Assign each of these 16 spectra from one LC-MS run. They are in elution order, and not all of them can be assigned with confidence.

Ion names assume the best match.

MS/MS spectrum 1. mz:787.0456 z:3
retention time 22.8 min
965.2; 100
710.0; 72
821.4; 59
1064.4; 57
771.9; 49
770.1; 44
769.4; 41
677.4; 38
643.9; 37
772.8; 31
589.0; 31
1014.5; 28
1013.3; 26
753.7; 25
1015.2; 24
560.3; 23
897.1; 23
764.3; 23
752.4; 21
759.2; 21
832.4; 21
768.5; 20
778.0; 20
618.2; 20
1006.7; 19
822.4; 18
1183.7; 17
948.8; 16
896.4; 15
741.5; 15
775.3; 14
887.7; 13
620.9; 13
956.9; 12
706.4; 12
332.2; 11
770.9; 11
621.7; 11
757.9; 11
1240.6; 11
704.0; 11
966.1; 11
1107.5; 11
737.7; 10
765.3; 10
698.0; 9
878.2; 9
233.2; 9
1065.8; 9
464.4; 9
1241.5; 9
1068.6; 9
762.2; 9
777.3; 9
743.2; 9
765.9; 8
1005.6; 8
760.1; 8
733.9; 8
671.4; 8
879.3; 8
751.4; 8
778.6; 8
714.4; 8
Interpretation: no reliable match

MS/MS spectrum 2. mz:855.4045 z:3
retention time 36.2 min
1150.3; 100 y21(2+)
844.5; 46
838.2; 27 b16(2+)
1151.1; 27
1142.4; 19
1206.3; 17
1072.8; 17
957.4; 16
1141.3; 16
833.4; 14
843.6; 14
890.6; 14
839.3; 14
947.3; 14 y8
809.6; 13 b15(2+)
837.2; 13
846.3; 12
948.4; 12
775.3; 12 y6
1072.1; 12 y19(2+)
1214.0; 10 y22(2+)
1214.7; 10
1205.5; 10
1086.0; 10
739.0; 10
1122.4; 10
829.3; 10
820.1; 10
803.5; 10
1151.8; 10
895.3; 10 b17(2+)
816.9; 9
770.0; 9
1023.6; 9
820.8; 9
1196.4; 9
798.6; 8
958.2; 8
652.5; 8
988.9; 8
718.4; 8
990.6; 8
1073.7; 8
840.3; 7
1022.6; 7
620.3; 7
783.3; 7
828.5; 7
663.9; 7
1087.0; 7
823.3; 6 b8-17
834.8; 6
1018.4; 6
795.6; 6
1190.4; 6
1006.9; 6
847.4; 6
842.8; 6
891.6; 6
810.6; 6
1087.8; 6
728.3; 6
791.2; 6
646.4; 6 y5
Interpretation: HQGVMVGMGQKDSYVGDEAQSK(+57.02)R
Estimated probability: 30%
Not ruled out: HQGVMVGMGQK(+57.02)DSYVGDEAQSKR, 10%; HQGVMVGMGQKDSYVGDE(+57.02)AQSKR, 10%; HQGVMVGMGQKD(+57.02)SYVGDEAQSKR, 10%

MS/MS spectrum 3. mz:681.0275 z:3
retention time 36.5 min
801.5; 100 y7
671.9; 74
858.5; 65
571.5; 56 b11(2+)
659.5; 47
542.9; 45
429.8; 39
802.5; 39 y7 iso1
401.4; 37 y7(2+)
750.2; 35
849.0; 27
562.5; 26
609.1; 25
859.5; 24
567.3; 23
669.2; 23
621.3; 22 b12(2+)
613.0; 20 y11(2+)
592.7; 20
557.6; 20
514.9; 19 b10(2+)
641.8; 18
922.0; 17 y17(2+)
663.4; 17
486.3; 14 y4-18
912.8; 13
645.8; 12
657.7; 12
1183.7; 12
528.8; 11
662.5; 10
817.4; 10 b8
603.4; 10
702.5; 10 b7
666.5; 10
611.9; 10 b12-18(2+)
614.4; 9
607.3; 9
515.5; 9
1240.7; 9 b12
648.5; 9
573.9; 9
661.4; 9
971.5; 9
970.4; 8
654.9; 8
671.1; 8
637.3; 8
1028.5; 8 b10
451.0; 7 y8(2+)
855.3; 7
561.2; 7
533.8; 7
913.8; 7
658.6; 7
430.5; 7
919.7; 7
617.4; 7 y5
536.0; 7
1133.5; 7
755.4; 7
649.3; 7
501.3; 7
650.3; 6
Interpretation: (+57.02)-AASGTKEDPNLVPSISNKR
Estimated probability: 30%
Not ruled out: AASGTK(+57.02)EDPNLVPSISNKR, 5%

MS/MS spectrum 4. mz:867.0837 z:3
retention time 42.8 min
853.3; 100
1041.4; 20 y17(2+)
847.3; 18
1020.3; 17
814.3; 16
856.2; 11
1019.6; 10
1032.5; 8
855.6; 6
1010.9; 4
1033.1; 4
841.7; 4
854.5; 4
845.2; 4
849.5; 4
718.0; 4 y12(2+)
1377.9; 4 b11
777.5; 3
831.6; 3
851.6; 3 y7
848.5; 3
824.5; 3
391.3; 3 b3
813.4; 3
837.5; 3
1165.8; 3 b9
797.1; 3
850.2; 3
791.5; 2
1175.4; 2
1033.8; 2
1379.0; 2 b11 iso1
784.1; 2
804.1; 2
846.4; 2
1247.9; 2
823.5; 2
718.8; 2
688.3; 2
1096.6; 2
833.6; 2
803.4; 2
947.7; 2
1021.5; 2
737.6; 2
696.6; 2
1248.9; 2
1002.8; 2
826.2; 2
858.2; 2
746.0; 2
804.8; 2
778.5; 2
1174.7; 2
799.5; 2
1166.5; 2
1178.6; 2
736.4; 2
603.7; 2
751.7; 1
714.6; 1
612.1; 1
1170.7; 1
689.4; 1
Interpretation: LNYKPQEEYPDLSK(+43.01)HNNHMAK
Estimated probability: 35%

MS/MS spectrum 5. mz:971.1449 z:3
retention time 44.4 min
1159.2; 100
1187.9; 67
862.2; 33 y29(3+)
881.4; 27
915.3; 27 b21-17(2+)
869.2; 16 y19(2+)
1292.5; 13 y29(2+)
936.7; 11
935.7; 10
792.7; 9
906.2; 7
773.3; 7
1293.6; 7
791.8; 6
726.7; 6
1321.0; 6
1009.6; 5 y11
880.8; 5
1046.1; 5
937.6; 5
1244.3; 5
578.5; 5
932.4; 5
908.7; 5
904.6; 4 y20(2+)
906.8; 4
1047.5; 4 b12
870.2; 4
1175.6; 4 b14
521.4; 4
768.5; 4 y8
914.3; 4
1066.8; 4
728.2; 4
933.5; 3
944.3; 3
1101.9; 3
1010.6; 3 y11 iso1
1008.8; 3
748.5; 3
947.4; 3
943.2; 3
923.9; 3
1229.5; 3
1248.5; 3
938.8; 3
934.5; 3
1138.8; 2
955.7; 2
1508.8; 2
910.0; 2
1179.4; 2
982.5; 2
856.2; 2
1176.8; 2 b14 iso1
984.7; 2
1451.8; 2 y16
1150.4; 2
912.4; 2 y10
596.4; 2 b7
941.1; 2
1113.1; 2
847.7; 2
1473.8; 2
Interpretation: GLTGPIGP(+15.99)P(+15.99)GPAGAP(+15.99)GDKGEAGPSGPP(+15.99)GPTGAR
Estimated probability: 20%
Not ruled out: GLTGP(+15.99)IGPP(+15.99)GPAGAP(+15.99)GDKGEAGPSGPP(+15.99)GPTGAR, 5%

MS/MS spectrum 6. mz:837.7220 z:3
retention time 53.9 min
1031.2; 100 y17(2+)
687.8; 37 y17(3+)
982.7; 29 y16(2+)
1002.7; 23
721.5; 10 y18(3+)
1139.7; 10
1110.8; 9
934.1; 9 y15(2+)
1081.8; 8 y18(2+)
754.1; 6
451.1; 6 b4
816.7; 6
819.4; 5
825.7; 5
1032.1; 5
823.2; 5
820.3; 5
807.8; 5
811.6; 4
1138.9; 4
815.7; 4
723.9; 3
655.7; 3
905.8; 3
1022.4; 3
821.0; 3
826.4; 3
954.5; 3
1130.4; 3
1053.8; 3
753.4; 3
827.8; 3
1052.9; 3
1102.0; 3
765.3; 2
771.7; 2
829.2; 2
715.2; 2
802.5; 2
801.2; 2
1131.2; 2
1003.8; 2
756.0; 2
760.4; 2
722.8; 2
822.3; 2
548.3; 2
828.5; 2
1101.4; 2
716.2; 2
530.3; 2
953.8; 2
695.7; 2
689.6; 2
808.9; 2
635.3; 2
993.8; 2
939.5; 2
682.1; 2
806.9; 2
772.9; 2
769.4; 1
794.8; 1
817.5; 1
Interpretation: SFDTPPPPMDEKH(+57.02)NYYTSISK
Estimated probability: 10%
Not ruled out: SFDTPPPPMDEK(+57.02)HNYYTSISK, 10%; SFDTPPPPMD(+57.02)EKHNYYTSISK, 5%; SFDTPPPPMDE(+57.02)KHNYYTSISK, 5%

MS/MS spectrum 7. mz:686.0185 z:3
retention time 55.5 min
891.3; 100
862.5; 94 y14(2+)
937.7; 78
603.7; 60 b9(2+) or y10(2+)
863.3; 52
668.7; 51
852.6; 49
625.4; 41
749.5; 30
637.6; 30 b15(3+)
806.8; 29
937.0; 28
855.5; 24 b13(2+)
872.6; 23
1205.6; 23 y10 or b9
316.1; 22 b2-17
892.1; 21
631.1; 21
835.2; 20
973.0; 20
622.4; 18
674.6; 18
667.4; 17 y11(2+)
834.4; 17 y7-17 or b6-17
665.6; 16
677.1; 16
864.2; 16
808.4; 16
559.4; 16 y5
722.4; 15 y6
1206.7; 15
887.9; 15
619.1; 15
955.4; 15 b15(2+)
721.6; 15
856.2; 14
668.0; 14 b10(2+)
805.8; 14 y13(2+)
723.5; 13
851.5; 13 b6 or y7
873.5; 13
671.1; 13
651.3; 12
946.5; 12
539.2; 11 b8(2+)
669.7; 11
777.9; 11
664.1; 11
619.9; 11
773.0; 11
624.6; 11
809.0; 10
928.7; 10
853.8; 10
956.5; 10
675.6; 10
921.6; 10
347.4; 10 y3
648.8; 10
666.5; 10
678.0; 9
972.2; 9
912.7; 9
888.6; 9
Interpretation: (+57.02)-FKLNYKPQEEYPDLSK
Estimated probability: 50%
Not ruled out: FK(+57.02)LNYKPQEEYPDLSK, 20%

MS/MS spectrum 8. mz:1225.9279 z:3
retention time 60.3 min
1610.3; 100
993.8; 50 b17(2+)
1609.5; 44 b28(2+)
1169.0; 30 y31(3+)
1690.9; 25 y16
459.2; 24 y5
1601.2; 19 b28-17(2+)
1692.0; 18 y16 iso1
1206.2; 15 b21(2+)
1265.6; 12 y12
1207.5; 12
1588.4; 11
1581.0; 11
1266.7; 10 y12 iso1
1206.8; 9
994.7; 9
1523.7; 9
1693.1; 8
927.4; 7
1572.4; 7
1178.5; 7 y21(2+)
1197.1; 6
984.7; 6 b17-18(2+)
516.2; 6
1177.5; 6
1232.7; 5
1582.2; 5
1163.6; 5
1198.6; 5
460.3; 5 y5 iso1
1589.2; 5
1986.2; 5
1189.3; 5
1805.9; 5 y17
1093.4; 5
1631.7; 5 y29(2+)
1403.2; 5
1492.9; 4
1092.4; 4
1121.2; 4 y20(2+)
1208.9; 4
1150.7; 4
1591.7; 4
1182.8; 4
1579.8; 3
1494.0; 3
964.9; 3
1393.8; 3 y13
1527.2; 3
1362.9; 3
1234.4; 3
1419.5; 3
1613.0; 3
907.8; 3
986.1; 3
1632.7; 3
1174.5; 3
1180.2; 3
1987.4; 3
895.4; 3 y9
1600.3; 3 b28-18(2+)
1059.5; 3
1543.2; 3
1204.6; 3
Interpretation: GDNQSPIELHTKDIKH(+57.02)DPSLQPWSASYDPGSAK
Estimated probability: 10%
Not ruled out: GDNQSPIELHTKDIK(+57.02)HDPSLQPWSASYDPGSAK, 10%; GDNQSPIELHTKD(+57.02)IKHDPSLQPWSASYDPGSAK, 10%

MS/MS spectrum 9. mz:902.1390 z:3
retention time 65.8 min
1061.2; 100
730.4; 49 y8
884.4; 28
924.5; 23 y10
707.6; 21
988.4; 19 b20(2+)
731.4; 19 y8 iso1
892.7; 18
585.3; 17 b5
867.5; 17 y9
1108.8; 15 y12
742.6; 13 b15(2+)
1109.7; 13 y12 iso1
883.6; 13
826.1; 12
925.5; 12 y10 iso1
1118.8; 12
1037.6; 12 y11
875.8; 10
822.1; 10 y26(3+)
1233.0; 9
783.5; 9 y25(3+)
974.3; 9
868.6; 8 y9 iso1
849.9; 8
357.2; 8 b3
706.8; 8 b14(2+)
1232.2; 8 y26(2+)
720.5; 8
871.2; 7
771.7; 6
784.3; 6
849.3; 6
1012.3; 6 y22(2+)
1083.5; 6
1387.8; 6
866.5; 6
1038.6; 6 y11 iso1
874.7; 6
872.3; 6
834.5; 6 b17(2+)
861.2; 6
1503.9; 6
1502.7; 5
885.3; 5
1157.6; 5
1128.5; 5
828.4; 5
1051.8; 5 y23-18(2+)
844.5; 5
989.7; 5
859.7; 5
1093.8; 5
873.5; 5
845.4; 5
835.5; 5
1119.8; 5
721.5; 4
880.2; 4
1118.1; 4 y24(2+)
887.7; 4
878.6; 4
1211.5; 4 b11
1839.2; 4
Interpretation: (+57.02)-ALDLDPSKTNVSGGAIALGHPLGGSGSR
Estimated probability: 35%

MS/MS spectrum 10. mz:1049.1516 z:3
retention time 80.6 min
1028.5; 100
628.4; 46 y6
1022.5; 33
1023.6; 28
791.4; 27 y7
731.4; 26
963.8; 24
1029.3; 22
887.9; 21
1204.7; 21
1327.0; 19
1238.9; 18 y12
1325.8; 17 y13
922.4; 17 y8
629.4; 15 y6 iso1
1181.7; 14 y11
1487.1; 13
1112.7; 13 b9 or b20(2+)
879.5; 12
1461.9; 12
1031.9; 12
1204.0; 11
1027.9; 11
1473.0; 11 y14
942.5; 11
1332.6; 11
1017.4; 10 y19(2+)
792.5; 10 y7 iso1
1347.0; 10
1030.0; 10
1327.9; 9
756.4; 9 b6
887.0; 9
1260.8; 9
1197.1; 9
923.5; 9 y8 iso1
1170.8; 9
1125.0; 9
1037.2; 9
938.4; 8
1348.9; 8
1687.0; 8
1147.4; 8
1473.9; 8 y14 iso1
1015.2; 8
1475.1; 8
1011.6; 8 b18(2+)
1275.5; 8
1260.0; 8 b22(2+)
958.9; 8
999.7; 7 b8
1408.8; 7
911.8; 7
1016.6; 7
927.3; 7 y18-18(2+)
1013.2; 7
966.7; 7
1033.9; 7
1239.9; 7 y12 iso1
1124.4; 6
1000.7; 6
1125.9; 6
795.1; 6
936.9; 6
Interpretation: C(+39.99)DIDIRKDLYANNVM(+15.99)SGGTTMYPGIADR
Estimated probability: 65%

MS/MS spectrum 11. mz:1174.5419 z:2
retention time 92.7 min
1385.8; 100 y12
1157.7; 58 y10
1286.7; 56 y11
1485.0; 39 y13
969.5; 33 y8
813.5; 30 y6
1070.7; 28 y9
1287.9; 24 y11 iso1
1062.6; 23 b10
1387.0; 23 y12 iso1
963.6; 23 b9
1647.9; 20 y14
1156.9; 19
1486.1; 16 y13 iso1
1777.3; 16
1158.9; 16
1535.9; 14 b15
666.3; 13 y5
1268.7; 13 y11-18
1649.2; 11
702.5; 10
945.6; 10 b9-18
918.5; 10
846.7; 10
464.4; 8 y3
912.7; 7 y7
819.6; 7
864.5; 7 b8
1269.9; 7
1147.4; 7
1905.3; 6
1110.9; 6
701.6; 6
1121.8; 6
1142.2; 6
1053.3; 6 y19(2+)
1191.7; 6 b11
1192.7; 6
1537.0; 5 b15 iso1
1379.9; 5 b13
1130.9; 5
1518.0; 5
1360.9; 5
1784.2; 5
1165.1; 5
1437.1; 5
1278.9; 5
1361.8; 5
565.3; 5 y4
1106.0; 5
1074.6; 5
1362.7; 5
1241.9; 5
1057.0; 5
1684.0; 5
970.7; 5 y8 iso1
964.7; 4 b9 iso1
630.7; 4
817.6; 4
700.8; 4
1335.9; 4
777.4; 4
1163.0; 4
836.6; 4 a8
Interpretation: WGEAGAEYVVESTGVFTTM(+57.02)EK
Estimated probability: 35%
Not ruled out: WGEAGAEYVVESTGVFTTME(+57.02)K, 30%

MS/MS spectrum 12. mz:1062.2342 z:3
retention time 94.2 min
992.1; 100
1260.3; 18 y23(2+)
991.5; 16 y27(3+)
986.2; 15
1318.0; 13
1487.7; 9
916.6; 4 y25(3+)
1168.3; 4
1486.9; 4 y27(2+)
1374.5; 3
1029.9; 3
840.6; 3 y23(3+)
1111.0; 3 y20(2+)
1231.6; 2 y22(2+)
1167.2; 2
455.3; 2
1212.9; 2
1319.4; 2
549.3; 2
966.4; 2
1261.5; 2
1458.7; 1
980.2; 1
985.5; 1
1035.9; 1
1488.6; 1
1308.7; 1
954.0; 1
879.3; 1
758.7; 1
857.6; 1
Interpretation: VIPELNGKLTGMAFRVPTPN(+0.98)VSVVDLTC(+57.02)R
Estimated probability: 40%

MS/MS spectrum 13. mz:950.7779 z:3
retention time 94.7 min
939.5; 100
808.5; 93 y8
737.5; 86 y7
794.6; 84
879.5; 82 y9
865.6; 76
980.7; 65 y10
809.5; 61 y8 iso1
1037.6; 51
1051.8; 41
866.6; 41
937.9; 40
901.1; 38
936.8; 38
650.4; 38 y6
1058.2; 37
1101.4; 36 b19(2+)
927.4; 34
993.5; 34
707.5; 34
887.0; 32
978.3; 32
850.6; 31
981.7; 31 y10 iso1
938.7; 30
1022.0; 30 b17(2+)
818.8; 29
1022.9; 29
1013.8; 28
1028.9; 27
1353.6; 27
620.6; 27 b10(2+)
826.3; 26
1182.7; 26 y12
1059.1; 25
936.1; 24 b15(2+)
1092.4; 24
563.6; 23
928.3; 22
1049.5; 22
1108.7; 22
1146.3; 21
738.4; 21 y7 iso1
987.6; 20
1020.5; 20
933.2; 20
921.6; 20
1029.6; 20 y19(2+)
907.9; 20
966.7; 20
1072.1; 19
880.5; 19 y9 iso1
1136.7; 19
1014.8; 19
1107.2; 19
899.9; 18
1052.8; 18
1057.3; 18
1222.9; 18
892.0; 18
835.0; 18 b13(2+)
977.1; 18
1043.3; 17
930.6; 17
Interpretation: EKLC(+57.02)YVALDFE(+57.02)NEMATAASSSSLEK
Estimated probability: 20%
Not ruled out: EKLC(+57.02)YVALDFENE(+57.02)MATAASSSSLEK, 20%; EK(+57.02)LC(+57.02)YVALDFENEMATAASSSSLEK, 10%; EKLC(+57.02)YVALD(+57.02)FENEMATAASSSSLEK, 5%

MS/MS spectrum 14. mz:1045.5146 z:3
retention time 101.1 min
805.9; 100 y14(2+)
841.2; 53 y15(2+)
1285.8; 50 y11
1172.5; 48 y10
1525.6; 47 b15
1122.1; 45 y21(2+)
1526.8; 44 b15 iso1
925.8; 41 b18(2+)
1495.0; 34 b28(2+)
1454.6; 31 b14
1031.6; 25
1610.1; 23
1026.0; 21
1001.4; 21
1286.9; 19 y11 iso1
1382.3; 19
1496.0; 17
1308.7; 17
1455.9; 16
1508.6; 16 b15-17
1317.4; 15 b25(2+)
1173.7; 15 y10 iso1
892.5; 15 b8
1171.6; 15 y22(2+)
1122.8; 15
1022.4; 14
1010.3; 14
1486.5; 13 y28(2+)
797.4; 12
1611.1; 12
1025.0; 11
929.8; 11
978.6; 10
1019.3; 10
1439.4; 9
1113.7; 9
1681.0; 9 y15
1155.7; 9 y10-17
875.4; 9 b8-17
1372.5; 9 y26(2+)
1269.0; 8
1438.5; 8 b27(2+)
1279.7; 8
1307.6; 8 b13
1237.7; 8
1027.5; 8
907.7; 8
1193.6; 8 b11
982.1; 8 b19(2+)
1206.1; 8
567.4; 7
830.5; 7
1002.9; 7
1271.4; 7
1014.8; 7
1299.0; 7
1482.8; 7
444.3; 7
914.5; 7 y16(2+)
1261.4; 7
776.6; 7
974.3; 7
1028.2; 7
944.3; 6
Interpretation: YGK(+43.01)DATNVGDEGGFAPNILENNEALELLK
Estimated probability: 85%
Calculated mass: 3133.5204 Da

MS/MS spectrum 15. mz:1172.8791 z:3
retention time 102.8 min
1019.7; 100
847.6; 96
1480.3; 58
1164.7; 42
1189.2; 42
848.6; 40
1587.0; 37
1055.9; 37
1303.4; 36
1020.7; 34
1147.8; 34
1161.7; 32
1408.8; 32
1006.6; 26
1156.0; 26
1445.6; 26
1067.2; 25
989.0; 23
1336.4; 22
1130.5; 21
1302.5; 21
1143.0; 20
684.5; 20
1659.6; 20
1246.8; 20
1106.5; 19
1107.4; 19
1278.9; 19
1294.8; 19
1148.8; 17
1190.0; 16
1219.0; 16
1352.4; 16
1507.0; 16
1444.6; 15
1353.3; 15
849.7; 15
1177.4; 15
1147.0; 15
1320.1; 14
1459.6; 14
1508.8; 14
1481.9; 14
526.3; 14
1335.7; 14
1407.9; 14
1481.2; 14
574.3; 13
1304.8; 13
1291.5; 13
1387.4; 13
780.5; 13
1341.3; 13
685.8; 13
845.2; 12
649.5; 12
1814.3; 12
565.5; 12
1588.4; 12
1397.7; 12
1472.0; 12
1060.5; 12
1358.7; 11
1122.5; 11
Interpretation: no confident match

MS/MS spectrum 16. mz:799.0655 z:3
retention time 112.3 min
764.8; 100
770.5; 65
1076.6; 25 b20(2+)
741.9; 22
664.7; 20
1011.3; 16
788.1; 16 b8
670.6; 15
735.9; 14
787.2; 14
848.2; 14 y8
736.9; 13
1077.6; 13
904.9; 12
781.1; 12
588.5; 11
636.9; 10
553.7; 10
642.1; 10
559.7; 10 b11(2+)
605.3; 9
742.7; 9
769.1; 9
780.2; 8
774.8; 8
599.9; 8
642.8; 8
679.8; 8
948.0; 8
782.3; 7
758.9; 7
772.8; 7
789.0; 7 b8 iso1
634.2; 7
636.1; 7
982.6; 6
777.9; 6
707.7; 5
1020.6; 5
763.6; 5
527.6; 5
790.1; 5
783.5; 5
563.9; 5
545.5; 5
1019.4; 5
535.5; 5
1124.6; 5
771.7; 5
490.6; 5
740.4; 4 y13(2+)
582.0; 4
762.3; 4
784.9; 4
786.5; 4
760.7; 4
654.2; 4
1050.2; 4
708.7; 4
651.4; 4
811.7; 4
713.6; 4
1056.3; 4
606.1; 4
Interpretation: VAMQDATAQMAM(+57.02)LQFISSGLPK
Estimated probability: 25%
Not ruled out: VAMQDATAQM(+57.02)AMLQFISSGLPK, 10%

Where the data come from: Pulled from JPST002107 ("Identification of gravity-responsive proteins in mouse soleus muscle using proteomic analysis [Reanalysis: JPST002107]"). The sample was prepared from Mus musculus. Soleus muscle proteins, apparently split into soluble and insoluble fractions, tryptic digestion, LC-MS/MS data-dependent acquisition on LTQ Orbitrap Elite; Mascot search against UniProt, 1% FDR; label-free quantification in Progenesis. Sample details: strain: C57BL/6J; material: soleus muscle; treatment: hypergravity. Protein digestion was performed with trypsin. Data were collected on LTQ Orbitrap Elite. MS2 resolution: low (0.5 m/z tolerance).